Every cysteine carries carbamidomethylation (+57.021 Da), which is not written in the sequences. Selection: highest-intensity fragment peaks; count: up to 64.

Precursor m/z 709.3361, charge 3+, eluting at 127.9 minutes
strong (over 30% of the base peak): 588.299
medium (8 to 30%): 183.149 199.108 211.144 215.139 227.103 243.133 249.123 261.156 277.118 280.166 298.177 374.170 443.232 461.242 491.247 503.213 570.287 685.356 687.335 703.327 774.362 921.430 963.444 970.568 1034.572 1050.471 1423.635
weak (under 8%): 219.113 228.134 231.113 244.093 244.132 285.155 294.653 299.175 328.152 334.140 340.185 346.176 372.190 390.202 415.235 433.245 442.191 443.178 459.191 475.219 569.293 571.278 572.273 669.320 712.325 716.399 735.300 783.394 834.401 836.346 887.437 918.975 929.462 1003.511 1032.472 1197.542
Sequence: LEPISYPEFEFADPTENK
Match confidence: near certain
Other candidates: none
Elemental formula: C98H140N20O33
Calculated monoisotopic mass: 2124.9892 Da
Error: -1.3 ppm
Backbone bonds with an ion: 12 of 17
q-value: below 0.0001
From protein: Trigger factor (tig, Q6MH01)
Taxon: Bdellovibrio bacteriovorus
Precursor neutral mass: 2124.986 Da
Order taken from the database: L1-E2, I4-Y6, P7-E8, N17-K18
Annotated peaks: 261.156 y_2, 390.202 y_3, 491.247 y_4, 588.299 y_5, 294.653 y_5^2+, 703.327 y_6, 774.362 y_7, 921.430 y_8, 1050.471 y_9, 1197.542 y_10, 1423.635 y_12, 712.325 y_12^2+, 243.133 b_2, 340.185 b_3, 929.462 b_8, 244.132 y_2-NH3, 372.190 y_3-H2O, 570.287 y_5-H2O, 571.278 y_5-NH3, 1032.472 y_9-H2O, 685.356 b_6-H2O, 215.139 a_2, 183.149 internal PI-CO, 199.108 internal PT, 211.144 internal PI, 219.113 internal FA, 227.103 internal EP, 244.093 internal EN, 249.123 internal EF-CO, 277.118 internal EF, 280.166 internal PIS-H2O, 298.177 internal PIS, 328.152 internal PTE, 334.140 internal FAD, 374.170 internal PEF, 442.191 internal PTEN, 443.178 internal DPTE, 461.242 internal PISY, 503.213 internal PEFE, 687.335 internal PISYPE

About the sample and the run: The protein sample was treated with trypsin for digestion. Frag. method: HCD.